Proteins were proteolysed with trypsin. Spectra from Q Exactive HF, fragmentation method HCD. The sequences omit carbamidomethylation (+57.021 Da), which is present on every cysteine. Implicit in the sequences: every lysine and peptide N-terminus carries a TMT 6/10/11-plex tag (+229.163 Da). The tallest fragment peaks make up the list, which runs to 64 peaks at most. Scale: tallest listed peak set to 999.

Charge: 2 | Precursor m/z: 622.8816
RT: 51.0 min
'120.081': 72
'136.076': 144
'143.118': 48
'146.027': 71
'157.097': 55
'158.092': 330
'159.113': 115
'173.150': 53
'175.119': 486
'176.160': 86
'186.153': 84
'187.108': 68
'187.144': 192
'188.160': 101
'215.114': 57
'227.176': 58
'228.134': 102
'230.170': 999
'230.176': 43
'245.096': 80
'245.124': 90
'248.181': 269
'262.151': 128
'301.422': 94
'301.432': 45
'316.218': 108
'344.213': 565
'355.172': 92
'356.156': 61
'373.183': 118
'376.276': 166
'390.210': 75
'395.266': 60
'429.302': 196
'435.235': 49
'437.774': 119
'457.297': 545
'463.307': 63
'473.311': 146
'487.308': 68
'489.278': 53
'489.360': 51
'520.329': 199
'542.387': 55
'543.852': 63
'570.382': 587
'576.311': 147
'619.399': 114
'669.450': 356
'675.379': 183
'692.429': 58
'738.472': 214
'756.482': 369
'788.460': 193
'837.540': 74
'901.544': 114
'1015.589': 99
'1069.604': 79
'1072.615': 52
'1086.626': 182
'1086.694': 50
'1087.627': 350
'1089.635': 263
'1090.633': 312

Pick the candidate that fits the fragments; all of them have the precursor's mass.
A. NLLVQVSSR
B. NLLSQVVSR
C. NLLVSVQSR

C, that is, NLLVSVQSR. Tally of matched b and y ions: 10 for A, 8 for B and 13 for C.

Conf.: near certain
Annotation: {"y1-17": 158.09, "int VS-28": 159.11, "y1": 175.12, "int VS": 187.11, "int LL": 227.18, "int VQ": 228.13, "whole tag": 230.17, "y2-17": 245.12, "y2": 262.15, "a1": 316.22, "b1": 344.21, "y3-17": 373.18, "y3": 390.21, "a2": 429.30, "b2": 457.30, "y4": 489.28, "a3": 542.39, "b3": 570.38, "y5": 576.31, "b4": 669.45, "y6": 675.38, "b5-18": 738.47, "b5": 756.48, "y7": 788.46, "b6-18": 837.54, "y8": 901.54}